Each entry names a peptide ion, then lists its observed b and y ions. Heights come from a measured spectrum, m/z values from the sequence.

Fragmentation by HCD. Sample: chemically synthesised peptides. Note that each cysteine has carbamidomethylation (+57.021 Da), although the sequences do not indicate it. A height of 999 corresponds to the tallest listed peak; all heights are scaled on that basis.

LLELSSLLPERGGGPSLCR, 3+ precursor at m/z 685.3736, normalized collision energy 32
| 175.119 | 60 | <y1>
| 227.175 | 330 | <b2>
| 356.218 | 200 | <b3>
| 469.302 | 20 | <b4>
| 480.246 | 40 | <y9(2+)>
| 593.293 | 420 | <y11(2+)>
| 632.318 | 20 | <y5>
| 643.366 | 10 | <b6>
| 649.835 | 260 | <y12(2+)>
| 706.377 | 180 | <y13(2+)>
| 749.893 | 370 | <y14(2+)>
| 793.409 | 909 | <y15(2+)>
| 803.383 | 40 | <y8>
| 849.951 | 539 | <y16(2+)>
| 914.473 | 999 | <y17(2+)>
| 971.015 | 140 | <y18(2+)>

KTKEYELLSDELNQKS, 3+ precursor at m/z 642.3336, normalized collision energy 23
| 106.050 | 40 | <y1>
| 234.145 | 180 | <y2>
| 325.679 | 10 | <b5(2+)>
| 358.245 | 20 | <b3>
| 359.690 | 20 | <y6(2+)>
| 362.203 | 80 | <y3>
| 390.200 | 80 | <b6(2+)>
| 417.204 | 40 | <y7(2+)>
| 446.742 | 579 | <b7(2+)>
| 460.720 | 200 | <y8(2+)>
| 476.246 | 350 | <y4>
| 487.287 | 30 | <b4>
| 503.284 | 969 | <b8(2+)>
| 517.262 | 190 | <y9(2+)>
| 546.800 | 230 | <b9(2+)>
| 573.804 | 50 | <y10(2+)>
| 589.330 | 280 | <y5>
| 604.314 | 330 | <b10(2+)>
| 650.351 | 50 | <b5>
| 668.835 | 370 | <b11(2+)>
| 718.373 | 190 | <y6>
| 725.377 | 250 | <b12(2+)>
| 779.393 | 150 | <b6>
| 782.399 | 170 | <b13(2+)>
| 833.400 | 360 | <y7>
| 846.428 | 360 | <b14(2+)>
| 848.425 | 20 | <y14(2+)>
| 892.477 | 360 | <b7>
| 898.949 | 90 | <y15(2+)>
| 910.475 | 60 | <b15(2+)>
| 920.432 | 999 | <y8>
| 1005.562 | 150 | <b8>
| 1033.516 | 200 | <y9>
| 1092.594 | 20 | <b9>
| 1146.600 | 30 | <y10>
| 1207.620 | 10 | <b10>
| 1336.663 | 20 | <b11>

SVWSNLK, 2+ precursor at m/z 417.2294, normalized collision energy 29
| 147.113 | 140 | <y1>
| 187.108 | 230 | <b2>
| 260.197 | 120 | <y2>
| 374.240 | 110 | <y3>
| 461.272 | 290 | <y4>
| 647.351 | 999 | <y5>

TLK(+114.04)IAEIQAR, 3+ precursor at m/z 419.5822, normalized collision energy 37
| 175.119 | 689 | <y1>
| 187.611 | 20 | <y3(2+)>
| 215.139 | 260 | <b2>
| 244.153 | 20 | <y4(2+)>
| 246.156 | 420 | <y2>
| 344.193 | 20 | <y6(2+)>
| 374.215 | 999 | <y3>
| 457.277 | 450 | <b3>
| 487.299 | 849 | <y4>
| 570.361 | 30 | <b4>
| 616.341 | 529 | <y5>
| 641.398 | 50 | <b5>
| 687.378 | 929 | <y6>
| 770.441 | 30 | <b6>
| 800.462 | 330 | <y7>

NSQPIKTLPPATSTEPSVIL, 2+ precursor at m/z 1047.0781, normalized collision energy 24
| 202.082 | 27 | <b2>
| 245.186 | 54 | <y2>
| 330.141 | 135 | <b3>
| 344.254 | 27 | <y3>
| 427.194 | 13 | <b4>
| 528.339 | 904 | <y5>
| 540.278 | 40 | <b5>
| 574.327 | 27 | <b11(2+)>
| 624.851 | 81 | <b12(2+)>
| 657.382 | 54 | <y6>
| 668.373 | 40 | <b6>
| 718.891 | 13 | <b14(2+)>
| 758.429 | 13 | <y7>
| 769.420 | 95 | <b7>
| 783.412 | 283 | <b15(2+)>
| 831.938 | 54 | <b16(2+)>
| 845.461 | 27 | <y8>
| 875.455 | 54 | <b17(2+)>
| 882.504 | 999 | <b8>
| 924.989 | 216 | <b18(2+)>
| 946.509 | 54 | <y9>
| 979.557 | 81 | <b9>
| 981.531 | 257 | <b19(2+)>
| 1114.599 | 40 | <y11>
| 1147.647 | 108 | <b11>
| 1211.652 | 500 | <y12>
| 1248.695 | 122 | <b12>
| 1324.736 | 27 | <y13>
| 1335.727 | 40 | <b13>
| 1436.774 | 81 | <b14>
| 1565.817 | 540 | <b15>